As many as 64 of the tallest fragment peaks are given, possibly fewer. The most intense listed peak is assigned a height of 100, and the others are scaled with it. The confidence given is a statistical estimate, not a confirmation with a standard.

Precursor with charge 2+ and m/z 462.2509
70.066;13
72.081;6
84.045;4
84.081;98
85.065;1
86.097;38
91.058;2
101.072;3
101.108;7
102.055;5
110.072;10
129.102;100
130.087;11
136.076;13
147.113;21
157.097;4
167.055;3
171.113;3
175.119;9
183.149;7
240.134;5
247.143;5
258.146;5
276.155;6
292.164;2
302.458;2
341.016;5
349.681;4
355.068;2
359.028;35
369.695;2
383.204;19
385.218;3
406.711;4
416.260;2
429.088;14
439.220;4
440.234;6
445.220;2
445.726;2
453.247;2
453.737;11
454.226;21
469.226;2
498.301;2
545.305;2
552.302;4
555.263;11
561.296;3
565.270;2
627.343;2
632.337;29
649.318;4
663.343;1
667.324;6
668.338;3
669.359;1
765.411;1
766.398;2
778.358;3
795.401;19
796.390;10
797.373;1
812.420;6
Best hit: KYSEQIR
Conf.: very strong, 98%
Could also be: -
Modifications: none | Elemental formula: C40H66N12O13 | Calculated mass: 922.4872 Da | Error: +0.0 ppm | Intensity explained: 38% | From protein: Isocitrate dehydrogenase [NAD] subunit, mitochondrial (A0A7M7QYD1)
Annotation:
84.081	imm K-NH3
86.097	imm L/I
632.337	y(5)
795.401	y(6)
136.076	imm Y
453.737	precursor-NH3^2
175.119	y(1)
101.108	a(1)
102.055	imm E
84.045	imm E-H2O
101.072	imm Q
453.247	precursor-H2O^2
292.164	b(2)
545.305	y(4)
416.260	y(3)
Another precursor seems to contribute: KEDLYEK, charge 2, m/z 462.74; its peaks: y(1) 147.113, b(2) 258.146, y(2) 276.155, y(3) 439.220, y(4) 552.302, b(5) 649.318, b(6) 778.358

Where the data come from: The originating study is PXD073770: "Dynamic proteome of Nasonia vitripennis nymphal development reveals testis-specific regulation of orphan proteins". Origin (species): Nasonia vitripennis. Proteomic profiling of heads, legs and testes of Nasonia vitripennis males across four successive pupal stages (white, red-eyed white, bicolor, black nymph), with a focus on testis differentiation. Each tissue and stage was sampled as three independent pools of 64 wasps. The protease here was trypsin. The peptides were measured on Q Exactive HF.